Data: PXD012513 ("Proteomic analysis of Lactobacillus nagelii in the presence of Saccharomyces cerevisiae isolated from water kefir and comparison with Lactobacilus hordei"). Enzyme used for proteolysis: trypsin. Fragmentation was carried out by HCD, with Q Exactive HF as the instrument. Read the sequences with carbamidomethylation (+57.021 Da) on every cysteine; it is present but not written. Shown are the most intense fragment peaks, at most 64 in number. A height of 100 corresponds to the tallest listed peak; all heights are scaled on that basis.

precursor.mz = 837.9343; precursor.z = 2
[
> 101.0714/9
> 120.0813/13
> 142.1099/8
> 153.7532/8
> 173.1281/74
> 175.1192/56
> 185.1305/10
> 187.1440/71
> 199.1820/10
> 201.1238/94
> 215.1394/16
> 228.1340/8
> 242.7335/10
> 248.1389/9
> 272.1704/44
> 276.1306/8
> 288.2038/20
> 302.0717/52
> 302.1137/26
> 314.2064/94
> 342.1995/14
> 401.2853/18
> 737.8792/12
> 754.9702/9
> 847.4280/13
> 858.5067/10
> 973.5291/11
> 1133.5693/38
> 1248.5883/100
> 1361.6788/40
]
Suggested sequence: SILLDCDQDTLLIR
Certainty: 90%
Not ruled out: none in contention
Chemical formula: C71H123N19O25S
Precursor error: -7.0 ppm
Bonds covered: 9 of 13
Protein: Phosphoribosyl-AMP cyclohydrolase (hisI, A0A3Q8CYX4)
Measured neutral mass: 1673.854 Da
Annotation:
ion	m/z
y10	1248.5883
b2	201.1238
b3	314.2064
a2	173.1281
TL-CO internal	187.1440
y1	175.1192
y11	1361.6788
y9	1133.5693
y2	288.2038
y3	401.2853
TL internal	215.1394
y12 2+	737.8792
y8	973.5291
y7	858.5067
imm(Q)	101.0714